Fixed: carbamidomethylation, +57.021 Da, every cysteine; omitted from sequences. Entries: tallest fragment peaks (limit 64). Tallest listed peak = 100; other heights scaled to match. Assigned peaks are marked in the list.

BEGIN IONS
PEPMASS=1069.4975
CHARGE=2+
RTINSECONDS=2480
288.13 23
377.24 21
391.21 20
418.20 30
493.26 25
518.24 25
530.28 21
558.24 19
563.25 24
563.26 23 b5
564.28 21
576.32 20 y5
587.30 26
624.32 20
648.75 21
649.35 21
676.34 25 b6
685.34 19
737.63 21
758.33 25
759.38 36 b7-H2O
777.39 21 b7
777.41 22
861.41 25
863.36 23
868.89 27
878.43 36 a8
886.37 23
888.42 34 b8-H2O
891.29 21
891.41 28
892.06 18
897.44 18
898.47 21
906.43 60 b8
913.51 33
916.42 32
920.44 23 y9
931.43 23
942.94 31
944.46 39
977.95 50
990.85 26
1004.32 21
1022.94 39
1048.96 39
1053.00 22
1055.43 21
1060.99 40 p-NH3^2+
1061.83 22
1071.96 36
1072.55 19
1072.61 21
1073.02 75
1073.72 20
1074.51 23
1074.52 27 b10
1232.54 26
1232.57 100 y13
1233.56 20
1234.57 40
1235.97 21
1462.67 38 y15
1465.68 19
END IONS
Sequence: IAAFCLTEPASGSDAASVQSR (60%); or none of these (40%)

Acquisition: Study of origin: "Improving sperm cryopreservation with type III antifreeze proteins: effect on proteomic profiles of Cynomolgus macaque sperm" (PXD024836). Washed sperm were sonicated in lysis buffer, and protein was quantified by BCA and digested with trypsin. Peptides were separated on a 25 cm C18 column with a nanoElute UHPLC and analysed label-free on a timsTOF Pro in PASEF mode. Recorded for this sample: organism: Macaca fascicularis; material: sperm. Proteolysis was carried out with trypsin. These spectra were measured on timsTOF Pro.